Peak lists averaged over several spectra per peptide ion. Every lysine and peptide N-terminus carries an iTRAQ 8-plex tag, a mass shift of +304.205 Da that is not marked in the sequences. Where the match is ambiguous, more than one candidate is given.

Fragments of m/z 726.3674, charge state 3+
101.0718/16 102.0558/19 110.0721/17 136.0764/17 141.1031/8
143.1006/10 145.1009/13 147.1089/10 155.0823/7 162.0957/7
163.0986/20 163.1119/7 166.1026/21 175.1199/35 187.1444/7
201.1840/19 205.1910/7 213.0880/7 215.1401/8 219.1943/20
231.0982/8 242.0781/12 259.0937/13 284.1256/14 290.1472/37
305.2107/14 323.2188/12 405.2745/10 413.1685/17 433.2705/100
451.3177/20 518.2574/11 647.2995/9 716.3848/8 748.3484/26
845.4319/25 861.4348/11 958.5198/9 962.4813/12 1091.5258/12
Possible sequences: {"QPGEELQETLTELDDR": "99%"}
Modified residues: only the fixed ones
Intensity explained: 67%
Protein: Uncharacterized protein YigA (yigA, P23305)
Species: Escherichia coli
Order not fixed by the main ion series: P2-E4, L13-D14
Annotated peaks: Q immonium at 101.07, E immonium at 102.06, int PG at 155.08, y1 at 175.12, int TL-CO at 187.14, int ET-H2O at 213.09, int TL at 215.14, int ET at 231.10, int EE at 259.09, int PGE at 284.13, y2 at 290.15, cleaved tag at 305.21, a1 at 405.27, int PGEE at 413.17, b1 at 433.27, y4 at 518.26, y5 at 647.30, b4 at 716.38, y6 at 748.35, b5 at 845.43, y7 at 861.43, b6 at 958.52, y8 at 962.48, y9 at 1091.53

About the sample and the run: Source organism: Escherichia coli. Fragmentation was done with HCD.